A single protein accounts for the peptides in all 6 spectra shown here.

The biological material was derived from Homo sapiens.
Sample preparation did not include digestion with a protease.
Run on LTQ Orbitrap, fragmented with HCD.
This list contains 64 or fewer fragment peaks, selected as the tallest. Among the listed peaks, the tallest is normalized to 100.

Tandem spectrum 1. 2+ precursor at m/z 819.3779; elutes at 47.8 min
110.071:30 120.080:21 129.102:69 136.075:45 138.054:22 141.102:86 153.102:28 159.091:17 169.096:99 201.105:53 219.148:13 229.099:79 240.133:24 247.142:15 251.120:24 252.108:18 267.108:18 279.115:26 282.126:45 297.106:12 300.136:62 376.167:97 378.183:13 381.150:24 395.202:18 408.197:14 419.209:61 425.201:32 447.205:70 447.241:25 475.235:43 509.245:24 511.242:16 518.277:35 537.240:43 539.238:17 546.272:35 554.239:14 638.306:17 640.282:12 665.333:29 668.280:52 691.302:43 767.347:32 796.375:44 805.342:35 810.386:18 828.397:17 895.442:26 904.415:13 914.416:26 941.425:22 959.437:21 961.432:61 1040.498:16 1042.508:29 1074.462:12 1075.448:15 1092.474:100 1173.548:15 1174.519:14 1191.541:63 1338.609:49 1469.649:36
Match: APMFVMGVNHEKYD
Match probability: 99%
Ions assigned: 110.07 (Imm-H); 120.08 (Imm-F); 136.08 (Imm-Y); 141.10 (a2); 169.10 (b2); 201.11 (int. PM-CO); 219.15 (int. FV-CO); 229.10 (int. PM); 247.14 (int. FV); 251.12 (int. MF-CO); 252.11 (int. NH); 267.11 (int. HE); 279.12 (int. MF); 282.13 (b3-H2O); 297.11 (y2); 300.14 (b3); 376.17 (int. PMF); 378.18 (int. MFV); 381.15 (int. NHE); 395.20 (int. HEK); 408.20 (int. GVNH); 419.21 (a4); 425.20 (y3); 447.21 (b4); 475.24 (int. PMFV); 509.25 (int. NHEK); 518.28 (a5); 546.27 (b5); 554.24 (y4); 691.30 (y5); 805.34 (y6); 904.42 (y7); 961.43 (y8); 1074.46 (y9-H2O); 1075.45 (y9-NH3); 1092.47 (y9); 1174.52 (y10-NH3); 1191.54 (y10); 1338.61 (y11); 1469.65 (y12)

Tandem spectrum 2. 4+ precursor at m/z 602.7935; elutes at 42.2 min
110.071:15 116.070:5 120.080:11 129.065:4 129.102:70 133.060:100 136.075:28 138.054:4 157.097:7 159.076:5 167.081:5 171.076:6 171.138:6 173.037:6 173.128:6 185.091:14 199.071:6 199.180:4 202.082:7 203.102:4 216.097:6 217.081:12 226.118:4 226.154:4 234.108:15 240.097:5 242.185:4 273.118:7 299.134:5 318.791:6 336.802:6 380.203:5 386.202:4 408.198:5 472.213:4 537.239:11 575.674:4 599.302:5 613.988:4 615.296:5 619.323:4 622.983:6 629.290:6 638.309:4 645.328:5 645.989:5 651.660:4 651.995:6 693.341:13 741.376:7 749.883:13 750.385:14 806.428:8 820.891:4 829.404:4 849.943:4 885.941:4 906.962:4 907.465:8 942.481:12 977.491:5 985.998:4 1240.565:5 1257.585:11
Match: GVNHEKYDNSLKIISNASCTTN
Match probability: 99%
Ions assigned: 110.07 (Imm-H); 129.10 (a2); 133.06 (y1); 136.08 (Imm-Y); 157.10 (b2); 159.08 (int. AS); 185.09 (int. TT-H2O); 202.08 (int. NS); 203.10 (int. TT); 216.10 (y2-H2O); 217.08 (y2-NH3); 234.11 (y2); 242.19 (int. LK); 273.12 (int. SNA); 380.20 (a4); 386.20 (int. ISNA); 408.20 (b4); 472.21 (b8++); 537.24 (b5); 629.29 (b11++); 693.34 (b12++); 741.38 (b13-NH3++); 749.88 (b13++); 750.39 (b13++ iso1); 806.43 (b14++); 849.94 (b15++); 906.96 (b16++); 907.47 (b16++ iso1); 942.48 (b17++); 977.49 (b18-NH3++); 986.00 (b18++); 1240.57 (b11-NH3); 1257.59 (b11)

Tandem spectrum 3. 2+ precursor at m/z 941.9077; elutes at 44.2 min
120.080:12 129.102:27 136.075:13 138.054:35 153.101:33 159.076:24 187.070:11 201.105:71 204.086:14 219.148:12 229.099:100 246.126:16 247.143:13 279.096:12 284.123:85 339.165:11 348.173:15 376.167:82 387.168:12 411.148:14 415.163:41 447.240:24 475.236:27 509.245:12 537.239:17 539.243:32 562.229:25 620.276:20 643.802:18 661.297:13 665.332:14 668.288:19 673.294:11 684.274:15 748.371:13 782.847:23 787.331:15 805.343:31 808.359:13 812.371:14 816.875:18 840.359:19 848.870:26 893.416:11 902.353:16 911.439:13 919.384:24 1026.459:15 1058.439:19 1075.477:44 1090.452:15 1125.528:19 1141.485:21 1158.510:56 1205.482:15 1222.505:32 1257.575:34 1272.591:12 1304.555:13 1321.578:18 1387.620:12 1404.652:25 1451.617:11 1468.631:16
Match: DAPMFVM(ox)GVNHEKYDN
Match probability: 99%
Ions assigned: 120.08 (Imm-F); 136.08 (Imm-Y); 159.08 (a2); 187.07 (b2); 284.12 (b3); 376.17 (int. PMF); 387.17 (a4); 411.15 (y3); 415.16 (b4); 475.24 (int. PMFV); 509.25 (int. NHEK); 539.24 (y4); 562.23 (b5); 661.30 (b6); 668.29 (y5); 787.33 (y6-H2O); 805.34 (y6); 816.88 (y14-CH4SO++); 840.36 (y14-NH3++); 848.87 (y14++); 902.35 (y7-NH3); 919.38 (y7); 1058.44 (y9-NH3); 1075.48 (y9); 1158.51 (y10-CH4SO); 1205.48 (y10-NH3); 1222.51 (y10); 1257.58 (y11-CH4SO); 1304.56 (y11-NH3); 1321.58 (y11); 1404.65 (y12-CH4SO); 1451.62 (y12-NH3)

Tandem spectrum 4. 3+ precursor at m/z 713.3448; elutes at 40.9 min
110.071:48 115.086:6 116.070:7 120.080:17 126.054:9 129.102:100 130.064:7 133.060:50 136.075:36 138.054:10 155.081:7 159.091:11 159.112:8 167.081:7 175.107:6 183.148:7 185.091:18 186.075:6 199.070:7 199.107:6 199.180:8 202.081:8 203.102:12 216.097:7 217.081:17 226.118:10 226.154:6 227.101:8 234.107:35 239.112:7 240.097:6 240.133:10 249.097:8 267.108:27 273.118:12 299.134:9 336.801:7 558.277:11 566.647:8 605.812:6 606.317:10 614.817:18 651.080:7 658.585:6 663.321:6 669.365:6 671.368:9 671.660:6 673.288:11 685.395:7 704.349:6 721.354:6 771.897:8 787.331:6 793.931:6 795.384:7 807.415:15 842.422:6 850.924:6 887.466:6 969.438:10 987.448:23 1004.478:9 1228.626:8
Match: HEKYDNSLKIISNASCTTN
Match probability: 99%
Ions assigned: 110.07 (Imm-H); 133.06 (y1); 136.08 (Imm-Y); 175.11 (int. TT-CO); 185.09 (int. TT-H2O); 202.08 (int. NS); 203.10 (int. TT); 216.10 (y2-H2O); 217.08 (y2-NH3); 234.11 (y2); 239.11 (a2); 249.10 (b2-H2O); 267.11 (b2); 273.12 (int. SNA); 605.81 (b10-H2O++); 614.82 (b10++); 671.37 (b11++); 673.29 (b5); 771.90 (b13++); 787.33 (b6); 807.42 (b14++); 842.42 (b15-NH3++); 850.92 (b15++); 969.44 (b8-H2O); 987.45 (b8); 1228.63 (b10)

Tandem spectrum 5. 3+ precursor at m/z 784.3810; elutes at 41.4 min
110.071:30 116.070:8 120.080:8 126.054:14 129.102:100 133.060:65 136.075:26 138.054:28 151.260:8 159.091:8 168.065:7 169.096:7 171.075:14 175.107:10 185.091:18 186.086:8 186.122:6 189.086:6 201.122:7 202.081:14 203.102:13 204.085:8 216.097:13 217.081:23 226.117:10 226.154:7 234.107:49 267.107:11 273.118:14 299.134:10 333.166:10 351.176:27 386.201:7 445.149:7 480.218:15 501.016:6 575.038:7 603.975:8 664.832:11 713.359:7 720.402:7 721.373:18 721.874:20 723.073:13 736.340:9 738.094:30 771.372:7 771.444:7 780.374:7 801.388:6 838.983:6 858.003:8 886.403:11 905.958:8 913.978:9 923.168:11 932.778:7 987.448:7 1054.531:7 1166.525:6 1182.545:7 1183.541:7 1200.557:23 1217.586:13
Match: VNHEKYDNSLKIISNASCTTN
Match probability: 99%
Ions assigned: 110.07 (Imm-H); 133.06 (y1); 136.08 (Imm-Y); 186.12 (a2); 216.10 (y2-H2O); 217.08 (y2-NH3); 234.11 (y2); 273.12 (int. SNA); 333.17 (b3-H2O); 351.18 (b3); 386.20 (int. ISNA); 480.22 (b4); 664.83 (b11++); 721.37 (b12++); 721.87 (b12++ iso1); 771.37 (b6); 886.40 (b7); 913.98 (b16++); 1182.55 (b10-H2O); 1183.54 (b10-NH3); 1200.56 (b10)

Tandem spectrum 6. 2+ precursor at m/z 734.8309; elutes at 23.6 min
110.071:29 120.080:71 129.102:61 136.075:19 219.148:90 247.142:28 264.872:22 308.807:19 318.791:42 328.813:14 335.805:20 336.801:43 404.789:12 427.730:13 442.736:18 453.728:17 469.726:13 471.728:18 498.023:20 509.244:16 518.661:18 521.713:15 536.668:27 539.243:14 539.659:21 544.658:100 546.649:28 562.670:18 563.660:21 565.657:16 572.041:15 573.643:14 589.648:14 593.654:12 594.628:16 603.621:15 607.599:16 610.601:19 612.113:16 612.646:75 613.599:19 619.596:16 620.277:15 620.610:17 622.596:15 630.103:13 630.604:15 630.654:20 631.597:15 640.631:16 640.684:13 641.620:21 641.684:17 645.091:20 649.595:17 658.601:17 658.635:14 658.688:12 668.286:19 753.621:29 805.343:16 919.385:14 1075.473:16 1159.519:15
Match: FVM(ox)GVNHEKYDN
Match probability: 99%
Ions assigned: 110.07 (Imm-H); 120.08 (Imm-F); 136.08 (Imm-Y); 219.15 (a2); 247.14 (b2); 509.24 (int. NHEK); 539.24 (y4); 668.29 (y5); 805.34 (y6); 919.39 (y7); 1075.47 (y9)

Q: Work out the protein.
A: Glyceraldehyde-3-phosphate dehydrogenase (GAPDH, P04406).

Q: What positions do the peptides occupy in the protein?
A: DAPMFVMGVNHEKYDN (127-142), APMFVMGVNHEKYD (128-141), FVMGVNHEKYDN (131-142), GVNHEKYDNSLKIISNASCTTN (134-155), VNHEKYDNSLKIISNASCTTN (135-155), HEKYDNSLKIISNASCTTN (137-155).

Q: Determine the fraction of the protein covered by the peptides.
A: Coverage: 29 of 335 residues, 9%.